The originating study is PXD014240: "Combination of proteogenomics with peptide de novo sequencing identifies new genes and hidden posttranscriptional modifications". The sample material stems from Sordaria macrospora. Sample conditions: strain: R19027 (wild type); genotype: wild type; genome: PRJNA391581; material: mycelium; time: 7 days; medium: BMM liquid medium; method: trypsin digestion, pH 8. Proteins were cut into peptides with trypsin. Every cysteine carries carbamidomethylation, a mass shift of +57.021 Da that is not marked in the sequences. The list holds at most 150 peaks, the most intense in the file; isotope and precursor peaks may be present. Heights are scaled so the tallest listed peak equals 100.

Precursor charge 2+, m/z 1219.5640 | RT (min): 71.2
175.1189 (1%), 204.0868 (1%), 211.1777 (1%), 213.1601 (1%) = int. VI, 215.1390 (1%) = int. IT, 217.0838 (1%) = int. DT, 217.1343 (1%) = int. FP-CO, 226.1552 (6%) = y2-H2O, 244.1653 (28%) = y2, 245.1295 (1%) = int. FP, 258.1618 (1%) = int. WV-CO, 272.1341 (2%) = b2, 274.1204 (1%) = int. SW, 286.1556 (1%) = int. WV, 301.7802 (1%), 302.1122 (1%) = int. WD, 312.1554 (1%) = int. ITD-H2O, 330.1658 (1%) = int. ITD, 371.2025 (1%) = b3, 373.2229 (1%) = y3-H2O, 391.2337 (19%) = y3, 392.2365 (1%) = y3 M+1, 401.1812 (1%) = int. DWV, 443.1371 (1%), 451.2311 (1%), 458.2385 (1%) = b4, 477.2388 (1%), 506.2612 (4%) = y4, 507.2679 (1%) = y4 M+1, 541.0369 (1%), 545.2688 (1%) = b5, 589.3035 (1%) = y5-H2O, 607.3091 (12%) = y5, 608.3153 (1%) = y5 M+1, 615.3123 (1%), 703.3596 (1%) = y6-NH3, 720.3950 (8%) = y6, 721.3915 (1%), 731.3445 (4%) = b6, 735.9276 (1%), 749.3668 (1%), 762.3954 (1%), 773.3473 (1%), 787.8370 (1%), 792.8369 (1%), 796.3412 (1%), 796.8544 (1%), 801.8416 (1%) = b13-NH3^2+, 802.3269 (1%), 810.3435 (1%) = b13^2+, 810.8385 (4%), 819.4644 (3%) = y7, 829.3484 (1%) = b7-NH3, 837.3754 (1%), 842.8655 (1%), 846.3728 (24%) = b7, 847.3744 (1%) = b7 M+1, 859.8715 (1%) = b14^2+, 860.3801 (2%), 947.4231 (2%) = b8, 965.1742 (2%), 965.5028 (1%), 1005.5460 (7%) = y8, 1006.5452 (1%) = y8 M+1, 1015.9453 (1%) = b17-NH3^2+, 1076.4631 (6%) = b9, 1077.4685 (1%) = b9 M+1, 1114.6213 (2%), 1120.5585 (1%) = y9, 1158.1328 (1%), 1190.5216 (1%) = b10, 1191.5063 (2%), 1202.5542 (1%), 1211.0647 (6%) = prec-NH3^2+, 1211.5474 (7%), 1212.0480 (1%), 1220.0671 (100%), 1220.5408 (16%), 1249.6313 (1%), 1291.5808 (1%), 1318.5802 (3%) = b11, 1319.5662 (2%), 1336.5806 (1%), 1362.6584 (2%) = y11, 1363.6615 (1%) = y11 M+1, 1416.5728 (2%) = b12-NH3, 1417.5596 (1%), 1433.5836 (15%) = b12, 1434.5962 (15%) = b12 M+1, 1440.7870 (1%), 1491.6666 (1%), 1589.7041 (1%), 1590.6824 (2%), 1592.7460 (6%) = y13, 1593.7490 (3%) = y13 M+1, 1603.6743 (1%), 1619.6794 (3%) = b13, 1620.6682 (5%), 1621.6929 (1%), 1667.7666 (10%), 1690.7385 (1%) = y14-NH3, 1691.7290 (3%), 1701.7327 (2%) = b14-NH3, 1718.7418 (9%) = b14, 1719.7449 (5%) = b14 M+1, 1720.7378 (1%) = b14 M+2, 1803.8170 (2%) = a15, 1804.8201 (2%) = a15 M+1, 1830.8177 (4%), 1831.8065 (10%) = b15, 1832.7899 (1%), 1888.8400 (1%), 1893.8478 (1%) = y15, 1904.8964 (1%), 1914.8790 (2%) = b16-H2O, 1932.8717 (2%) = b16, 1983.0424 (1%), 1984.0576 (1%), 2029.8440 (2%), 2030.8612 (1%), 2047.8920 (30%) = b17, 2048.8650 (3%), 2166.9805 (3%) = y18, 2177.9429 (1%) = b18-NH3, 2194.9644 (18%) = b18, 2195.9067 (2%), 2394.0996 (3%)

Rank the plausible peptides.
RDVSSWDTENQDWVITDFPK
Chance of being right: 99%